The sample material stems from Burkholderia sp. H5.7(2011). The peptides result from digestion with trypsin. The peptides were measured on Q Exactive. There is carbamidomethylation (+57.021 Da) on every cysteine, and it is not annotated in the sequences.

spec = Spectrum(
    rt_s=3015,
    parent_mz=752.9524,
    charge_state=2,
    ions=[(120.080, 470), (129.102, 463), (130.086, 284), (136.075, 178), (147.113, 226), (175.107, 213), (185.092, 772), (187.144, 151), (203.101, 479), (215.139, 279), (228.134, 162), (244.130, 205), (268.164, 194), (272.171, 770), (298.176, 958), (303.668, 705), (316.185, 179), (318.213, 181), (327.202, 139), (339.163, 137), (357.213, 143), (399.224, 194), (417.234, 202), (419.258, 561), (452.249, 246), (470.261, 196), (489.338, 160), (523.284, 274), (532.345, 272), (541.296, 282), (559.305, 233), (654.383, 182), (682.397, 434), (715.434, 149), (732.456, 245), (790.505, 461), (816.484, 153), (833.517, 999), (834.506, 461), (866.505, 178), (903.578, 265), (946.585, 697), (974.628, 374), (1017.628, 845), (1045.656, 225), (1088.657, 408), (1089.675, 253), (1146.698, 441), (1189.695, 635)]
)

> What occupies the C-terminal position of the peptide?
Lysine, symbol K.

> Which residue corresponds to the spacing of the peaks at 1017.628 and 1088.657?
Subtraction gives 71.029, which matches the residue mass of alanine (A) (71.037).

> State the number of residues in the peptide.
The peptide has 14 residues.

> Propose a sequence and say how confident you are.
TTLTAAITTVLTK[+43.0058]K (fairly confident)

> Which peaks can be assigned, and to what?
y1-H2O at 129.102, y1-NH3 at 130.086, y1 at 147.113, a2 at 175.107, b2-H2O at 185.092, int TL-CO at 187.144, b2 at 203.101, int TL at 215.139, int TAA at 244.130, b3-H2O at 298.176, b3 at 316.185, y2 at 318.213, int LTAA at 357.213, b4-H2O at 399.224, b4 at 417.234, y3 at 419.258, b5-H2O at 470.261, y4 at 532.345, b6-H2O at 541.296, b6 at 559.305, b7-H2O at 654.383, y6-NH3 at 715.434, y6 at 732.456, y7-NH3 at 816.484, y7 at 833.517, y8 at 946.585, y9 at 1017.628, y10 at 1088.657, y11 at 1189.695

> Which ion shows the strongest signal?
The signal at m/z 833.517 corresponds to y7, namely the last 7 residues (TTVLTKK), charge 1+.